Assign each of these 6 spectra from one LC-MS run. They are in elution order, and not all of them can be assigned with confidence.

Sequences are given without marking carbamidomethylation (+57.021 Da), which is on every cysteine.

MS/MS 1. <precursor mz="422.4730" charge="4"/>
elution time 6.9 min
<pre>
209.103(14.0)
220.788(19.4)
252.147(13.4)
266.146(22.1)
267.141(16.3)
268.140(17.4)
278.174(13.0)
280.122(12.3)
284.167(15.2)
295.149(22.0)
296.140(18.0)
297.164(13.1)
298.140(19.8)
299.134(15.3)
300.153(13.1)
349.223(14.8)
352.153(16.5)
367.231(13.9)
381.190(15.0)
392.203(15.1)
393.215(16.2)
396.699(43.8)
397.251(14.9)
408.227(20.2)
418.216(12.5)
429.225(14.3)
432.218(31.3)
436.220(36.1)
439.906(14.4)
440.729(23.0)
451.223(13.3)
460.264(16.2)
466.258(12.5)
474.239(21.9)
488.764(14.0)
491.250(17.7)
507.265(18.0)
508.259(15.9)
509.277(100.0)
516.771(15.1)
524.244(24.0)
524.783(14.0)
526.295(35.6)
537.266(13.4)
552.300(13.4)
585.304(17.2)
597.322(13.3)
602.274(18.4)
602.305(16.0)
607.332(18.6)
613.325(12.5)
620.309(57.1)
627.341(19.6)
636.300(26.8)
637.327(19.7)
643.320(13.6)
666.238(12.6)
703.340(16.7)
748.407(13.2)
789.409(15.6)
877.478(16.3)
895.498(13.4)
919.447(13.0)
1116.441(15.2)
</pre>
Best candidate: DAGKPSVHAQVAELHK
P(correct): 90%
Competing matches: none
PTMs: none | Chemical formula: C73H119N23O23 | Theoretical neutral mass: 1685.8849 Da
Explained peaks:
<pre>
209.103(14.0) ?
220.788(19.4) ?
252.147(13.4) ?
266.146(22.1) ?
267.141(16.3) y2-NH3
268.140(17.4) ?
278.174(13.0) ?
280.122(12.3) ?
284.167(15.2) y2
295.149(22.0) ?
296.140(18.0) ?
297.164(13.1) ?
298.140(19.8) ?
299.134(15.3) ?
300.153(13.1) int(VAE)
349.223(14.8) ?
352.153(16.5) ?
367.231(13.9) ?
381.190(15.0) ?
392.203(15.1) ?
393.215(16.2) ?
396.699(43.8) b8++
397.251(14.9) y3
408.227(20.2) ?
418.216(12.5) precursor-NH3++++
429.225(14.3) ?
432.218(31.3) b9++
436.220(36.1) ?
439.906(14.4) ?
440.729(23.0) ?
451.223(13.3) b5-H2O
460.264(16.2) ?
466.258(12.5) ?
474.239(21.9) ?
488.764(14.0) ?
491.250(17.7) ?
507.265(18.0) ?
508.259(15.9) y9-NH3++
509.277(100.0) ?
516.771(15.1) y9++
524.244(24.0) ?
524.783(14.0) ?
526.295(35.6) y4
537.266(13.4) b11-NH3++
552.300(13.4) ?
585.304(17.2) ?
597.322(13.3) y5
602.274(18.4) ?
602.305(16.0) ?
607.332(18.6) ?
613.325(12.5) ?
620.309(57.1) int(PSVHAQ)
627.341(19.6) ?
636.300(26.8) ?
637.327(19.7) b7-H2O
643.320(13.6) ?
666.238(12.6) ?
703.340(16.7) ?
748.407(13.2) ?
789.409(15.6) ?
877.478(16.3) y8-H2O
895.498(13.4) y8
919.447(13.0) ?
1116.441(15.2) ?
</pre>

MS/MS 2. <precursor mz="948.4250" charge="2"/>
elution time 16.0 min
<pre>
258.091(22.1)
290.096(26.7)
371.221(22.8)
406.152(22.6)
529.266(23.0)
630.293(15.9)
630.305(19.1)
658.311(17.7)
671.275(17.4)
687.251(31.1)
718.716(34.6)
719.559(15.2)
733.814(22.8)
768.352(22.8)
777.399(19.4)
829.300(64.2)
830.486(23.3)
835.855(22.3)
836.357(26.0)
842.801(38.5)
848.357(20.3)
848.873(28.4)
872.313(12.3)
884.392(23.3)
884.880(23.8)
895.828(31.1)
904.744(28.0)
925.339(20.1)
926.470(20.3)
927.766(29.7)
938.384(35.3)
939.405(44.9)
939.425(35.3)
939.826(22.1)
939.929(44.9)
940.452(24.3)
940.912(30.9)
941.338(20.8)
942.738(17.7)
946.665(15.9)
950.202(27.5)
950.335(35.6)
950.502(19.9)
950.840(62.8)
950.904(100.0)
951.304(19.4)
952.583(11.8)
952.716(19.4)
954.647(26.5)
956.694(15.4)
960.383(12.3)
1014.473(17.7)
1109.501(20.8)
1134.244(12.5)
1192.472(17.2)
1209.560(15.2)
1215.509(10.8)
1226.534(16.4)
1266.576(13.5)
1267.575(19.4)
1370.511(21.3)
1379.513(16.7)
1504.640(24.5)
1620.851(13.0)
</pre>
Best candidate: KPMSWHDNLEEPADAR
P(correct): 98%
Competing matches: none
PTMs: none | Chemical formula: C81H122N24O27S | Theoretical neutral mass: 1894.8632 Da
Explained peaks:
<pre>
258.091(22.1) ?
290.096(26.7) ?
371.221(22.8) ?
406.152(22.6) ?
529.266(23.0) y5
630.293(15.9) ?
630.305(19.1) b5
658.311(17.7) y6
671.275(17.4) ?
687.251(31.1) ?
718.716(34.6) ?
719.559(15.2) ?
733.814(22.8) ?
768.352(22.8) b13++
777.399(19.4) ?
829.300(64.2) ?
830.486(23.3) ?
835.855(22.3) y14++
836.357(26.0) y14++ iso1
842.801(38.5) ?
848.357(20.3) ?
848.873(28.4) ?
872.313(12.3) ?
884.392(23.3) y15++
884.880(23.8) ?
895.828(31.1) ?
904.744(28.0) ?
925.339(20.1) ?
926.470(20.3) ?
927.766(29.7) ?
938.384(35.3) ?
939.405(44.9) ?
939.425(35.3) precursor-H2O++
939.826(22.1) ?
939.929(44.9) precursor-NH3++
940.452(24.3) ?
940.912(30.9) ?
941.338(20.8) ?
942.738(17.7) ?
946.665(15.9) ?
950.202(27.5) ?
950.335(35.6) ?
950.502(19.9) ?
950.840(62.8) ?
950.904(100.0) ?
951.304(19.4) ?
952.583(11.8) ?
952.716(19.4) ?
954.647(26.5) ?
956.694(15.4) ?
960.383(12.3) ?
1014.473(17.7) y9
1109.501(20.8) b9
1134.244(12.5) ?
1192.472(17.2) ?
1209.560(15.2) ?
1215.509(10.8) ?
1226.534(16.4) ?
1266.576(13.5) y11
1267.575(19.4) y11 iso1
1370.511(21.3) ?
1379.513(16.7) ?
1504.640(24.5) ?
1620.851(13.0) ?
</pre>

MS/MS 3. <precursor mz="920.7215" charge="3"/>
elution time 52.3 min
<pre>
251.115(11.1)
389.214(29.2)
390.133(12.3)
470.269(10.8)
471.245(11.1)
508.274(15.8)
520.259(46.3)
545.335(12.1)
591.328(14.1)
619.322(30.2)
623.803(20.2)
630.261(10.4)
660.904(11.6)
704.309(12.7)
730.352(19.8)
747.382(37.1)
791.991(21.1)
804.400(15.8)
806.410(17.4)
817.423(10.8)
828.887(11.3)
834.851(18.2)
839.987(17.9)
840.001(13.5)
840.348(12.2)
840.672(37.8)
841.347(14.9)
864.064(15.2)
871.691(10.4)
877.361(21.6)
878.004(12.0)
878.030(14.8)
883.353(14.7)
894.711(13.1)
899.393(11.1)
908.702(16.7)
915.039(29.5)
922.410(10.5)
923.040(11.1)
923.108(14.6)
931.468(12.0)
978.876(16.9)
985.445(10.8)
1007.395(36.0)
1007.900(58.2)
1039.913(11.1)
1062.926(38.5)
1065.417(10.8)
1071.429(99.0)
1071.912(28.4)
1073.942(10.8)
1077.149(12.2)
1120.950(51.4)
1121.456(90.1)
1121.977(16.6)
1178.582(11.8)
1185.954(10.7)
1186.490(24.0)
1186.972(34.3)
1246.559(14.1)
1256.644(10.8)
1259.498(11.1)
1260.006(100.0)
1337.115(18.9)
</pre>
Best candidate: LQFMVQGCENM[Oxidation]CPSMNLFSHGTR
P(correct): 85%
Competing matches: LQFMVQGCENMCPSM[Oxidation]NLFSHGTR (prob. 5%)
PTMs: oxidation on M11 | Chemical formula: C114H178N34O36S5 | Theoretical neutral mass: 2759.1747 Da
Explained peaks (first sequence):
<pre>
251.115(11.1) ?
389.214(29.2) b3
390.133(12.3) ?
470.269(10.8) ?
471.245(11.1) ?
508.274(15.8) ?
520.259(46.3) b4
545.335(12.1) ?
591.328(14.1) a5
619.322(30.2) b5
623.803(20.2) y11++
630.261(10.4) ?
660.904(11.6) ?
704.309(12.7) ?
730.352(19.8) b6-NH3
747.382(37.1) b6
791.991(21.1) ?
804.400(15.8) b7
806.410(17.4) ?
817.423(10.8) y7
828.887(11.3) ?
834.851(18.2) ?
839.987(17.9) ?
840.001(13.5) ?
840.348(12.2) y21+++
840.672(37.8) ?
841.347(14.9) ?
864.064(15.2) ?
871.691(10.4) ?
877.361(21.6) ?
878.004(12.0) ?
878.030(14.8) ?
883.353(14.7) ?
894.711(13.1) ?
899.393(11.1) precursor-CH4SO+++
908.702(16.7) ?
915.039(29.5) precursor-NH3+++
922.410(10.5) ?
923.040(11.1) ?
923.108(14.6) ?
931.468(12.0) y8
978.876(16.9) y16++
985.445(10.8) ?
1007.395(36.0) y17++
1007.900(58.2) y17++ iso1
1039.913(11.1) ?
1062.926(38.5) y18-NH3++
1065.417(10.8) ?
1071.429(99.0) y18++
1071.912(28.4) ?
1073.942(10.8) ?
1077.149(12.2) ?
1120.950(51.4) y19++
1121.456(90.1) y19++ iso1
1121.977(16.6) ?
1178.582(11.8) ?
1185.954(10.7) ?
1186.490(24.0) y20++
1186.972(34.3) ?
1246.559(14.1) ?
1256.644(10.8) ?
1259.498(11.1) ?
1260.006(100.0) y21++
1337.115(18.9) ?
</pre>

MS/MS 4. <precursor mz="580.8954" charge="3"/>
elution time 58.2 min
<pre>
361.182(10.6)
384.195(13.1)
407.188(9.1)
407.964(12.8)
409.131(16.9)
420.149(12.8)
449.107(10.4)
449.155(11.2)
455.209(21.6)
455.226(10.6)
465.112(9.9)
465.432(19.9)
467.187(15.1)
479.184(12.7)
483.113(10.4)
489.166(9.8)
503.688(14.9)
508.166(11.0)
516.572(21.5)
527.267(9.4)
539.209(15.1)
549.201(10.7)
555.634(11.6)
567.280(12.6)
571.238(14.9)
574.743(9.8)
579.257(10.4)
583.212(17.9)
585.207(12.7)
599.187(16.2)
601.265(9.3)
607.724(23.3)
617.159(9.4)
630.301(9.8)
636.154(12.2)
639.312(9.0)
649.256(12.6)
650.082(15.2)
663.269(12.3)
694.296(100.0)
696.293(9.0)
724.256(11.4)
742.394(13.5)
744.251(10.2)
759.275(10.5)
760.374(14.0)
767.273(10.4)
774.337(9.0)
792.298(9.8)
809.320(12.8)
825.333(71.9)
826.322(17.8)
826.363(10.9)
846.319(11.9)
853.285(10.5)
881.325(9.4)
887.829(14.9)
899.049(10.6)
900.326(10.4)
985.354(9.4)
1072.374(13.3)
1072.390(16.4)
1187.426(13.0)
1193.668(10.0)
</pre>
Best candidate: ATSFFDSCMLDMCR
P(correct): 90%
Competing matches: none
PTMs: only the fixed ones | Chemical formula: C71H109N19O24S4 | Theoretical neutral mass: 1739.6776 Da
Explained peaks:
<pre>
361.182(10.6) ?
384.195(13.1) ?
407.188(9.1) b4
407.964(12.8) ?
409.131(16.9) ?
420.149(12.8) ?
449.107(10.4) ?
449.155(11.2) y3-NH3
455.209(21.6) ?
455.226(10.6) ?
465.112(9.9) ?
465.432(19.9) ?
467.187(15.1) ?
479.184(12.7) ?
483.113(10.4) ?
489.166(9.8) ?
503.688(14.9) ?
508.166(11.0) ?
516.572(21.5) ?
527.267(9.4) ?
539.209(15.1) ?
549.201(10.7) ?
555.634(11.6) ?
567.280(12.6) ?
571.238(14.9) ?
574.743(9.8) ?
579.257(10.4) ?
583.212(17.9) ?
585.207(12.7) y9-H2O++
599.187(16.2) ?
601.265(9.3) ?
607.724(23.3) ?
617.159(9.4) ?
630.301(9.8) ?
636.154(12.2) ?
639.312(9.0) ?
649.256(12.6) ?
650.082(15.2) ?
663.269(12.3) ?
694.296(100.0) y5
696.293(9.0) ?
724.256(11.4) ?
742.394(13.5) ?
744.251(10.2) ?
759.275(10.5) ?
760.374(14.0) ?
767.273(10.4) ?
774.337(9.0) ?
792.298(9.8) ?
809.320(12.8) ?
825.333(71.9) y6
826.322(17.8) y13-H2O++
826.363(10.9) ?
846.319(11.9) ?
853.285(10.5) ?
881.325(9.4) ?
887.829(14.9) ?
899.049(10.6) ?
900.326(10.4) ?
985.354(9.4) y7
1072.374(13.3) ?
1072.390(16.4) y8
1187.426(13.0) y9
1193.668(10.0) ?
</pre>

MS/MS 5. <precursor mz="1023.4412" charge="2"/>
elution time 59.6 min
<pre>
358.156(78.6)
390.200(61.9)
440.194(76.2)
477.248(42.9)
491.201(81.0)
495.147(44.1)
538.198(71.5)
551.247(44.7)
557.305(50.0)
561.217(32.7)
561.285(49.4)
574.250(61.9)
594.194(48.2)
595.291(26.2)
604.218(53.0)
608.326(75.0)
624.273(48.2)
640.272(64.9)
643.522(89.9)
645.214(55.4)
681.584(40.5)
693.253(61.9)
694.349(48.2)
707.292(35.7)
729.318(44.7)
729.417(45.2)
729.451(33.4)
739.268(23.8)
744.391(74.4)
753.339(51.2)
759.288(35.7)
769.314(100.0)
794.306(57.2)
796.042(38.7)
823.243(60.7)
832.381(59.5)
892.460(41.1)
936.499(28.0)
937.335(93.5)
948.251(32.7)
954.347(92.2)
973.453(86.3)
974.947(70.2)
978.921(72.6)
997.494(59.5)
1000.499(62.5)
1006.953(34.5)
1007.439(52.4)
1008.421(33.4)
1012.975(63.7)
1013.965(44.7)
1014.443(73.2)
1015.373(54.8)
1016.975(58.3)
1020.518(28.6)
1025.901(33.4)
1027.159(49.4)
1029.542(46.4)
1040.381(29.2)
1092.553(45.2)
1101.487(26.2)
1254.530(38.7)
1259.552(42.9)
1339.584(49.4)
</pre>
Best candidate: IDDFSESCPLLEMM[Oxidation]TNK
P(correct): 50%
Competing matches: IDDFSESCPLLEM[Oxidation]MTNK (prob. 35%)
Explained peaks (first sequence):
<pre>
358.156(78.6) ?
390.200(61.9) ?
440.194(76.2) ?
477.248(42.9) ?
491.201(81.0) b4
495.147(44.1) ?
538.198(71.5) ?
551.247(44.7) ?
557.305(50.0) ?
561.217(32.7) ?
561.285(49.4) ?
574.250(61.9) ?
594.194(48.2) ?
595.291(26.2) ?
604.218(53.0) ?
608.326(75.0) ?
624.273(48.2) ?
640.272(64.9) y5
643.522(89.9) ?
645.214(55.4) ?
681.584(40.5) ?
693.253(61.9) ?
694.349(48.2) ?
707.292(35.7) b6
729.318(44.7) ?
729.417(45.2) ?
729.451(33.4) ?
739.268(23.8) ?
744.391(74.4) ?
753.339(51.2) ?
759.288(35.7) ?
769.314(100.0) y6
794.306(57.2) b7
796.042(38.7) ?
823.243(60.7) ?
832.381(59.5) ?
892.460(41.1) ?
936.499(28.0) ?
937.335(93.5) ?
948.251(32.7) ?
954.347(92.2) b8
973.453(86.3) ?
974.947(70.2) ?
978.921(72.6) ?
997.494(59.5) ?
1000.499(62.5) ?
1006.953(34.5) ?
1007.439(52.4) ?
1008.421(33.4) ?
1012.975(63.7) ?
1013.965(44.7) ?
1014.443(73.2) precursor-H2O++
1015.373(54.8) ?
1016.975(58.3) ?
1020.518(28.6) ?
1025.901(33.4) ?
1027.159(49.4) ?
1029.542(46.4) ?
1040.381(29.2) ?
1092.553(45.2) y9
1101.487(26.2) ?
1254.530(38.7) ?
1259.552(42.9) b11-H2O
1339.584(49.4) y11
</pre>

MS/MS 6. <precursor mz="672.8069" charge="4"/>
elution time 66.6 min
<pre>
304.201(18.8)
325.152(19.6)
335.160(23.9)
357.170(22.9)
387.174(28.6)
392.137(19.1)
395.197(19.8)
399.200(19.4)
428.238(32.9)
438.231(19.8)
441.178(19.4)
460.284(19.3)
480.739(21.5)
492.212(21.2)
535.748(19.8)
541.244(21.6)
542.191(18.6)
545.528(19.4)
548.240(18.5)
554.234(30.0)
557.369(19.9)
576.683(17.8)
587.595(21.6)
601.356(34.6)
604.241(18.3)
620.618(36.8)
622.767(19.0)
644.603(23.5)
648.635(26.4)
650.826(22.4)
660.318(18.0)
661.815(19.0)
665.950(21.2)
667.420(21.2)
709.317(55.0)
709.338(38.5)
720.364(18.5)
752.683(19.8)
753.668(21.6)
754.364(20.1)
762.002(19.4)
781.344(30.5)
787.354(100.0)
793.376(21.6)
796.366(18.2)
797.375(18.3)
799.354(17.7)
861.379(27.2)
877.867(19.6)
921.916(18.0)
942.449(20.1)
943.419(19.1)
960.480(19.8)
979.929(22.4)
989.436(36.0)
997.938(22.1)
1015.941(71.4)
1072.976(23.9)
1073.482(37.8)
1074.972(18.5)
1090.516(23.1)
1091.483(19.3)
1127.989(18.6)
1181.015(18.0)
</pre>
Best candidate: MVVSQIDGHMSGQMVEHLMNSVMK
P(correct): 60%
Competing matches: none
Explained peaks:
<pre>
304.201(18.8) ?
325.152(19.6) ?
335.160(23.9) ?
357.170(22.9) ?
387.174(28.6) ?
392.137(19.1) ?
395.197(19.8) ?
399.200(19.4) b4-H2O
428.238(32.9) ?
438.231(19.8) ?
441.178(19.4) ?
460.284(19.3) ?
480.739(21.5) ?
492.212(21.2) ?
535.748(19.8) ?
541.244(21.6) b10-NH3++
542.191(18.6) ?
545.528(19.4) ?
548.240(18.5) ?
554.234(30.0) ?
557.369(19.9) ?
576.683(17.8) ?
587.595(21.6) ?
601.356(34.6) ?
604.241(18.3) ?
620.618(36.8) ?
622.767(19.0) ?
644.603(23.5) ?
648.635(26.4) ?
650.826(22.4) y11-H2O++
660.318(18.0) ?
661.815(19.0) ?
665.950(21.2) ?
667.420(21.2) ?
709.317(55.0) ?
709.338(38.5) y6
720.364(18.5) ?
752.683(19.8) ?
753.668(21.6) ?
754.364(20.1) ?
762.002(19.4) ?
781.344(30.5) ?
787.354(100.0) y14-NH3++
793.376(21.6) ?
796.366(18.2) ?
797.375(18.3) ?
799.354(17.7) ?
861.379(27.2) y15++
877.867(19.6) ?
921.916(18.0) ?
942.449(20.1) y8-NH3
943.419(19.1) ?
960.480(19.8) ?
979.929(22.4) ?
989.436(36.0) ?
997.938(22.1) ?
1015.941(71.4) y18++
1072.976(23.9) ?
1073.482(37.8) ?
1074.972(18.5) ?
1090.516(23.1) ?
1091.483(19.3) ?
1127.989(18.6) y20-NH3++
1181.015(18.0) ?
</pre>

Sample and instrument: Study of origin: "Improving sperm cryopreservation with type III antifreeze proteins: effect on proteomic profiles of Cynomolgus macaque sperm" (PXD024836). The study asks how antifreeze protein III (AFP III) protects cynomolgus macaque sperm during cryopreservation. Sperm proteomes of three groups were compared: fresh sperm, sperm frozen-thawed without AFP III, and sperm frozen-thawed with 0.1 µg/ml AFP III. Experimental condition: organism: Macaca fascicularis; material: sperm. Protease for the digest: trypsin. The peptides were measured on timsTOF Pro.